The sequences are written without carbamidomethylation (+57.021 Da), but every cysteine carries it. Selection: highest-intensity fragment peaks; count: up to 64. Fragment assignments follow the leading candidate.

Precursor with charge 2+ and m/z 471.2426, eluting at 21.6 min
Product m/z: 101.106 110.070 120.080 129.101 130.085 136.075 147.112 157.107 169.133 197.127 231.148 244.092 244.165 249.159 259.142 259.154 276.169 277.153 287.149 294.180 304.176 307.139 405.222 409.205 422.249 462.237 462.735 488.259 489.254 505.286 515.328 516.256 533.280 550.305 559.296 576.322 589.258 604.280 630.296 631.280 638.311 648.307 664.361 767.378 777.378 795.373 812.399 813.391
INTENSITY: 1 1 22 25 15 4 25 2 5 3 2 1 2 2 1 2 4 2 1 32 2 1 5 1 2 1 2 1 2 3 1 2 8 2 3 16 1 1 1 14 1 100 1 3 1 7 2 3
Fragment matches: {"y1 +K": 147.112, "y2 +F": 294.180, "y3 +D": 409.205, "y5 +TQ": 638.311, "b2 +RF": 304.176, "b3 +T": 405.222, "b4 +Q": 533.280, "b5 +D": 648.307, "b6 +F": 795.373, "y1-H2O": 129.101, "y1-NH3": 130.085, "y2-H2O": 276.169, "y2-NH3": 277.153, "b2-NH3": 287.149, "b4-NH3": 516.256, "b5-H2O": 630.296, "b5-NH3": 631.280, "a4": 505.286, "a6": 767.378, "precursor-H2O^2": 462.237, "int(QD)": 244.092, "immonium K": 101.106, "immonium F": 120.080}
Putative IDs:
- RFTQDFK, probability 0.99
Mods: none
Formula: C43H64N12O12
Calculated mass: 940.4767 Da
Error: -6.4 ppm
Bonds covered: 5 of 6
Source protein: Anthranilate synthase component 1 (Fjoh_4890, A5FA83)
Organism: Flavobacterium johnsoniae
Observed mass: 940.471 Da
Residues whose order the peaks leave open: R1-F2

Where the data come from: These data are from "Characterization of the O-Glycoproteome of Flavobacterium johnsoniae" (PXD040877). The sample was sourced from Flavobacterium johnsoniae UW101. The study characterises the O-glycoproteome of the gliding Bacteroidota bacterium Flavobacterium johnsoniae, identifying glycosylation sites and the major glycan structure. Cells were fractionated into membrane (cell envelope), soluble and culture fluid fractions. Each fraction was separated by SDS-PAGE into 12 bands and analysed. The sample: strain: UW101; material: soluble fraction; extract: SDS-PAGE gel bands, trypsin digest. The peptides result from digestion with trypsin. For these measurements the instrument was Orbitrap Fusion Lumos.